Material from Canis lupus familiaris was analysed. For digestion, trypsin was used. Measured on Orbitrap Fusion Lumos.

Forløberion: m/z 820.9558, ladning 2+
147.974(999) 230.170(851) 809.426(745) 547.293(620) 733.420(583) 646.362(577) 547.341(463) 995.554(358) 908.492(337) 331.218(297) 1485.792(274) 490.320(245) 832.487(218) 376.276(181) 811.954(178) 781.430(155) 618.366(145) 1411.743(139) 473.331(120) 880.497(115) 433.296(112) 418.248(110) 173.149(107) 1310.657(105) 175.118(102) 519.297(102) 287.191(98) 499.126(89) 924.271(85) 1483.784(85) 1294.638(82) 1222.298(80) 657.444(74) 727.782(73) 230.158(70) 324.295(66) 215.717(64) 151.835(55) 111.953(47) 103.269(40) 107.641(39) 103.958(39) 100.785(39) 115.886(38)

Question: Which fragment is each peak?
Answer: intact tag at 230.170; b1 at 331.218; y1 at 376.276; b2 at 418.248; y2 at 433.296; y3 at 490.320; a3 at 519.297; b3 at 547.293; y4 at 547.341; a4 at 618.366; b4 at 646.362; y5 at 733.420; a5 at 781.430; b5 at 809.426; p-H2O(2+) at 811.954; y6 at 832.487; a6 at 880.497; b6 at 908.492; y7 at 995.554

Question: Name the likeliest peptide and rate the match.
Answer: [TMT6plex]-TSEVYVWGGGK[TMT6plex] - confident, 99%

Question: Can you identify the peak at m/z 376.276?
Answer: mz=376.276; ion=y1; description=the last residue (K), charge 1+

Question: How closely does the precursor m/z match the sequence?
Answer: By calculation the m/z is 820.9561, which means an error of -0.3 ppm.